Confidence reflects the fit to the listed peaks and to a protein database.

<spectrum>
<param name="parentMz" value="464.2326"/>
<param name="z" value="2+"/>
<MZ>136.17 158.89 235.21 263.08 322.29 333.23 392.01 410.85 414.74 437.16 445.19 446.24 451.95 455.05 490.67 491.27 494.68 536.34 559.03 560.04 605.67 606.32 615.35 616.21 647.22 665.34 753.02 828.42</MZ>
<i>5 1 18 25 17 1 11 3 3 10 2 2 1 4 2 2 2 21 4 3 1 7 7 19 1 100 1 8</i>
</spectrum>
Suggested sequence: VYEVDFR
ID confidence: secure, 99%
Modified residues: none | Formula: C43H62N10O13 | Calculated monoisotopic mass: 926.4498 Da | Precursor error: +0.9 ppm | Backbone bonds with an ion: 5 of 6 | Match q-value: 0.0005 | Measured neutral mass: 926.451 Da
Explained peaks:
- Imm-Y, 136.17
- a2, 235.21
- b2, 263.08
- y2, 322.29
- b3, 392.01
- y6 2+, 414.74
- y3, 437.16
- b4, 491.27
- y4, 536.34
- b5, 606.32
- y5, 665.34
- y6, 828.42

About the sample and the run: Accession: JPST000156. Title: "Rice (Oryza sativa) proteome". Sample from Oryza sativa. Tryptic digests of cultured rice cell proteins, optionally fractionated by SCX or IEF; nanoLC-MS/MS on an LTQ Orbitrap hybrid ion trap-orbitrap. The sample: material: undifferentiated cultured cells; extract: tryptic digest; fraction: SCX fraction 2. Protein cleavage by trypsin. The instrument used was LTQ Orbitrap. The fragment scans are low resolution (about ±0.5 m/z).